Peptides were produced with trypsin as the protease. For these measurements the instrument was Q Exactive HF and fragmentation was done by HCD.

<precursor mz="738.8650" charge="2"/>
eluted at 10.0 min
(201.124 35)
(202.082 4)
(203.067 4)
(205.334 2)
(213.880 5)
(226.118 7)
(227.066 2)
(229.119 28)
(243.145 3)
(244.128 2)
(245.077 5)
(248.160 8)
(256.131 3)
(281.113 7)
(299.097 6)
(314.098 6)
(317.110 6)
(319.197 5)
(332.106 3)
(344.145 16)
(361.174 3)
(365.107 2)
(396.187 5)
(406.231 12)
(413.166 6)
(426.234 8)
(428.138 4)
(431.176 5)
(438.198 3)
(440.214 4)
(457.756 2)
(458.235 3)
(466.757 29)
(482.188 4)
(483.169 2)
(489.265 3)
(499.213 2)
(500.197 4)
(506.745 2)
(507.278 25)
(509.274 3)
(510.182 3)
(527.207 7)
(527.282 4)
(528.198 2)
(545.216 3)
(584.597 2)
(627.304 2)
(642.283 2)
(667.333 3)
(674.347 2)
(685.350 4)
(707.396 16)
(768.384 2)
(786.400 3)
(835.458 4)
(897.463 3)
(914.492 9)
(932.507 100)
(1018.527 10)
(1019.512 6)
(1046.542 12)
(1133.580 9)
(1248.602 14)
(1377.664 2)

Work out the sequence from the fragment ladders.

A neutral mass of 1475.715 Da follows from the precursor at m/z 738.8650 with charge 2+.

y series (read from the C-terminus; start 19.018, water plus a proton):
y2 248.160: +229.142 = possibly K + T
y3 319.197: +71.037 = A
y4 406.231: +87.034 = S
y5 507.278: +101.047 = T
y(n) 707.396: +200.118 = possibly L/I + S, or T + V
y(n) 835.458: +128.062 = Q
y(n) 932.507: +97.049 = P
y(n) 1046.542: +114.035 = N
y(n) 1133.580: +87.038 = S
y(n) 1248.602: +115.022 = D
y(n) 1377.664: +129.062 = E
The last y ion falls 99.06 short of MH+, which corresponds to V

Stepping through the b ions from the N-terminus, beginning from a proton (1.007):
b2 229.119: +228.112 = possibly D + L/I, or E + V, or M + P
b3 344.145: +115.026 = D
b4 431.176: +87.031 = S
b5 545.216: +114.040 = N
b6 642.283: +97.067 = P

The steps fix VEDSNPQ<gap 200.118>TSA<gap 229.142>, where a mass stands for residues that they leave open.

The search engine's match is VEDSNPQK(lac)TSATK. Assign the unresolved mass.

Gap 200.118 -> K(lac) (200.116)
Gap 229.142 -> TK (229.143)
The whole peptide comes to 1475.710 Da, against 1475.715 measured.

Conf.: 0.90
Annotation: 248.160 (y2+) | 319.197 (y3+) | 406.231 (y4+) | 507.278 (y5+) | 707.396 (y6+) | 835.458 (y7+) | 932.507 (y8+) | 466.757 (y8++) | 1046.542 (y9+) | 1133.580 (y10+) | 1248.602 (y11+) | 1377.664 (y12+) | 229.119 (b2+) | 344.145 (b3+) | 431.176 (b4+) | 545.216 (b5+) | 642.283 (b6+) | 489.265 (y5-H2O+) | 914.492 (y8-H2O+) | 457.756 (y8-H2O++) | 458.235 (y8-NH3++) | 413.166 (b4-H2O+) | 527.207 (b5-H2O+) | 528.198 (b5-NH3+) | 201.124 (a2+) | 202.082 (internal SN) | 203.067 (internal DS) | 226.118 (internal PQ) | 227.066 (internal ED-H2O) | 245.077 (internal ED) | 299.097 (internal DSN-H2O) | 317.110 (internal DSN) | 361.174 (internal TSAT) | 426.234 (internal PQK(lac)) | 527.282 (internal PQK(lac)T) | 685.350 (internal PQK(lac)TSA)